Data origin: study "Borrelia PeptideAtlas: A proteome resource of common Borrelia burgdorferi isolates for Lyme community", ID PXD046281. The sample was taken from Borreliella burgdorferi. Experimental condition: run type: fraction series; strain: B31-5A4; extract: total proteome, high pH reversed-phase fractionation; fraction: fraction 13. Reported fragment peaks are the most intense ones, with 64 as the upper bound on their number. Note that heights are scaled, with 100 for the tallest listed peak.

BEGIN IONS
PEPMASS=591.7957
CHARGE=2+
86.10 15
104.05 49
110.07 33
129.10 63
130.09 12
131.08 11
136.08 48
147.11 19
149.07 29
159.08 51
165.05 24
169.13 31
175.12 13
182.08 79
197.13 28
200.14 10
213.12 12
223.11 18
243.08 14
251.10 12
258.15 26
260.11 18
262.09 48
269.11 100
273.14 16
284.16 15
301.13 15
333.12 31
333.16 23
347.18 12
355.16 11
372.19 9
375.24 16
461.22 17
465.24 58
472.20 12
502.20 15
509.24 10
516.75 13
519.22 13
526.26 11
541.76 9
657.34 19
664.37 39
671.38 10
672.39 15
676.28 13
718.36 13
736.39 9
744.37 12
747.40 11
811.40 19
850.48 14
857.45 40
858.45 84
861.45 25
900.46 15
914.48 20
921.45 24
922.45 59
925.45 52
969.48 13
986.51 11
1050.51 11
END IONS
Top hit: TGVNM[Oxidation]AKPVSY
Estimated confidence: 0.99
Mods: oxidation on M5
Molecular formula: C51H83N13O17S
Calculated monoisotopic mass: 1181.5751 Da
Explained intensity: 48%
Order not fixed by the main ion series: T1-G2, A6-K7, P8-V9
Interpreted peaks: 104.05: immonium M | 131.08: a2 | 136.08: immonium Y | 159.08: b2 | 182.08: y1 | 251.10: y2-H2O | 258.15: b3 | 269.11: y2 | 284.16: int(PVS) | 333.12: int(NM[Oxidation]A) | 347.18: int(M[Oxidation]AK) | 355.16: b4-NH3 | 372.19: b4 | 461.22: int(NM[Oxidation]AK) | 465.24: y4 | 502.20: b5-NH3 | 519.22: b5 | 526.26: b6-CH4SO | 664.37: y6 | 718.36: b7 | 747.40: y7-CH4SO | 811.40: y7 | 850.48: b9-CH4SO | 861.45: y8-CH4SO | 914.48: b9 | 925.45: y8